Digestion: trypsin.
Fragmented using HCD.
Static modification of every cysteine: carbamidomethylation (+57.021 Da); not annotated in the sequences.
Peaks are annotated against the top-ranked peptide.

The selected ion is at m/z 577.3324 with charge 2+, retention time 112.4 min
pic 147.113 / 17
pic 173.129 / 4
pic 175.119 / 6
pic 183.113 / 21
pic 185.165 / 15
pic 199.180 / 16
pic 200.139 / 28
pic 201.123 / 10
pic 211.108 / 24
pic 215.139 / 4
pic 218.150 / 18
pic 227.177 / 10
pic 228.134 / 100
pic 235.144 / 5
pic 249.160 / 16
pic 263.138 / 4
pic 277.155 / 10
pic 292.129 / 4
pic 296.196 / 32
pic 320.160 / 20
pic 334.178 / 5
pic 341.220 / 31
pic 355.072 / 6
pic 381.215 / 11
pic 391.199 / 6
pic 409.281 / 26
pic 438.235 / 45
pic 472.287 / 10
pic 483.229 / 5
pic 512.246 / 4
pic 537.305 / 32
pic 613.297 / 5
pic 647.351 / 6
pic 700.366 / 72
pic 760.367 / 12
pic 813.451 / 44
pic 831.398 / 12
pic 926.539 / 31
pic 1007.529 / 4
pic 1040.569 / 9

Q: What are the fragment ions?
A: y1 at 147.113, y2 at 218.150, y3 at 381.215, y4 at 438.235, y5 at 537.305, y6 at 700.366, y7 at 813.451, y8 at 926.539, y9 at 1040.569, b2 at 228.134, b3 at 341.220, y2-NH3 at 201.123, b2-NH3 at 211.108, a2 at 200.139, internal LL-CO at 199.180, internal LL at 227.177, internal YV-CO at 235.144, internal LY-CO at 249.160, internal YV at 263.138, internal LY at 277.155, internal GYA at 292.129, internal YVG at 320.160, internal VGYA at 391.199

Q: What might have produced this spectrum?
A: LNLLYVGYAK (confidence 99%)

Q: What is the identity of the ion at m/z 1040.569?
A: Peak at m/z 1040.569, assigned y9: the last 9 residues (NLLYVGYAK), charge 1+.

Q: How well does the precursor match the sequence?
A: Compared with the calculated m/z (577.3344), the error amounts to -3.5 ppm.